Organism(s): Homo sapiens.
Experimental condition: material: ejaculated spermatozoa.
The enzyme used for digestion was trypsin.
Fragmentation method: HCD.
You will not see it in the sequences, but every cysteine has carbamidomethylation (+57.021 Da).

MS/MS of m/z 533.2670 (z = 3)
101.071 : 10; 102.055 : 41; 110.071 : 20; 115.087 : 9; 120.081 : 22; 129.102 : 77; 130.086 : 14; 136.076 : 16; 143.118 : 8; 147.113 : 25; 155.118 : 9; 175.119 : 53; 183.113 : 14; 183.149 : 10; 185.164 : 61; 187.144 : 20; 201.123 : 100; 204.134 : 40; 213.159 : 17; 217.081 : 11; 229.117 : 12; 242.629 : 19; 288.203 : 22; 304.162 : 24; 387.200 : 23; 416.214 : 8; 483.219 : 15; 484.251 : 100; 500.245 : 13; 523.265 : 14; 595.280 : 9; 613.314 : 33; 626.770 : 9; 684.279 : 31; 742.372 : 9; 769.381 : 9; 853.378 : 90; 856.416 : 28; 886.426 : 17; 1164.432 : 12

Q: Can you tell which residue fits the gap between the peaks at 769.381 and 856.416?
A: Gap 87.035: serine (S), residue mass 87.032.

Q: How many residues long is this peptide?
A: The peptide has 15 residues.

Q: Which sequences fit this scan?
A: KEAGNIESGVEPPDR - 99%

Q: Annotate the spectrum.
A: 175.12 y1+; 387.20 y3+; 484.25 y4+; 242.63 y4++; 769.38 y7+; 856.42 y8+; 500.25 b5+; 742.37 b7+; 886.43 b9+; 595.28 y5-H2O+; 483.22 b5-NH3+; 102.06 immonium E

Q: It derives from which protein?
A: EF-hand domain-containing family member B (EFHB, Q8N7U6), residues 231 to 245.